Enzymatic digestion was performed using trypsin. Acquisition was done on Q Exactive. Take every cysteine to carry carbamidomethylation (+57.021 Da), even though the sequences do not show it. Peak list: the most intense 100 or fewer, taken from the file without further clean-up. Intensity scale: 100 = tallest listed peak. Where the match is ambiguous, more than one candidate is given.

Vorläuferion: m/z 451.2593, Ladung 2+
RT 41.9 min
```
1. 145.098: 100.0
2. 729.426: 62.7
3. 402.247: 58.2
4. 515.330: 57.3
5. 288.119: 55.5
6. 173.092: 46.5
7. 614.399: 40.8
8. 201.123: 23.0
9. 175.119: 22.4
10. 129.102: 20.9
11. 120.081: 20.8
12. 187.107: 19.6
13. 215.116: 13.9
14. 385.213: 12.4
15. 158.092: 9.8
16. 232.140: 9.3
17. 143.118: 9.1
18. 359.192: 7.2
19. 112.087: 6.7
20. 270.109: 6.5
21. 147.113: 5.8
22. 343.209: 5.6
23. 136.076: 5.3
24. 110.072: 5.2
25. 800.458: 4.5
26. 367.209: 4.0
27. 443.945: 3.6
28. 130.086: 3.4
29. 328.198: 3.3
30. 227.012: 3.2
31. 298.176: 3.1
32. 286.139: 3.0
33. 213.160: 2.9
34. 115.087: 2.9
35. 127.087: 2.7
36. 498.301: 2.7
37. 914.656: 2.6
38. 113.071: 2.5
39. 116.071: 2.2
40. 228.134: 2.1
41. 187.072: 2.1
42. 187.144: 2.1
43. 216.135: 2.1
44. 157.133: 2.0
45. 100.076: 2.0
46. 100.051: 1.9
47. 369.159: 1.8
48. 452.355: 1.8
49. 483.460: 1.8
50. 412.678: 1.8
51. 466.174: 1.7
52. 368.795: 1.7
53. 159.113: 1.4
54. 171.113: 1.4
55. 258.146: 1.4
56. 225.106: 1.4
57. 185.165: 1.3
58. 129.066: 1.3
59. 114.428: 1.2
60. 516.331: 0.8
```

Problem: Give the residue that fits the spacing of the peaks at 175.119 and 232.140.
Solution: Difference 57.021, in line with glycine (G) (residue mass 57.021).

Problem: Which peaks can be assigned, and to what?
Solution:
- y_1 +R, 175.119
- y_2 +G, 232.140
- y_4 +GI, 402.247
- y_5 +L, 515.330
- y_6 +V, 614.399
- y_7 +D, 729.426
- y_8 +A, 800.458
- b_2 +TA, 173.092
- b_3 +D, 288.119
- y_1-NH3, 158.092
- y_2-NH3, 215.116
- y_3-NH3, 328.198
- y_5-NH3, 498.301
- b_3-H2O, 270.109
- a_2, 145.098
- LG-CO internal, 143.118
- LG internal, 171.113
- VL-CO internal, 185.165
- AD internal, 187.072
- VL internal, 213.160
- GIG internal, 228.134
- ADV internal, 286.139
- immonium R-NH3, 112.087
- y_5 isotope, 516.331

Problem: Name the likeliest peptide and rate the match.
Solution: TADVLGIGR, very strong